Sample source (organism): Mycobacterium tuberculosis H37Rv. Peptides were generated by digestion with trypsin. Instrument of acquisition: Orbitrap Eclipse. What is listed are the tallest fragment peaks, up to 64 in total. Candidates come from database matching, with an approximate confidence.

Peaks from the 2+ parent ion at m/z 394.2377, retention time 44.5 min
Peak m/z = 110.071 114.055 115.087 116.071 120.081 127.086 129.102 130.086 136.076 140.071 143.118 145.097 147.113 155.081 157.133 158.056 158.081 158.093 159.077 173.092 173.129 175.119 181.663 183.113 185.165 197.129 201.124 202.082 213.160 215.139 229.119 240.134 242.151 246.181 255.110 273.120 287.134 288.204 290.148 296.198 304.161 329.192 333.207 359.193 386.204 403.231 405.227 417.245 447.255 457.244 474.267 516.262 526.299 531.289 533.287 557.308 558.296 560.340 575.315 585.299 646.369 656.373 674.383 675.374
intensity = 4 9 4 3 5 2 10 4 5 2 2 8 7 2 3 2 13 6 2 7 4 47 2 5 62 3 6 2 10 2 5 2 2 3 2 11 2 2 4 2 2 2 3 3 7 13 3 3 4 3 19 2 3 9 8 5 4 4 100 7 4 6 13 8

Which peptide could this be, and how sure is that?
LVTALDR
Est. probability: 0.99

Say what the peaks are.
  175.12 y1
  290.15 y2
  403.23 y3
  474.27 y4
  575.32 y5
  674.38 y6
  213.16 b2
  158.09 y1-NH3
  273.12 y2-NH3
  386.20 y3-NH3
  457.24 y4-NH3
  557.31 y5-H2O
  656.37 y6-H2O
  296.20 b3-H2O
  185.17 a2
  145.10 int. TA-CO
  155.08 int. TA-H2O
  173.09 int. TA
  173.13 int. VT-CO
  183.11 int. VT-H2O
  201.12 int. VT
  229.12 int. LD

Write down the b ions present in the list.
b2.

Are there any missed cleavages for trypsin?
No site was missed.

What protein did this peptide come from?
Pyridoxal phosphate homeostasis protein (Rv2148c, P9WFQ7), residues 126 to 132.

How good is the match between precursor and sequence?
The error is +1.1 ppm relative to the theoretical m/z of 394.2373.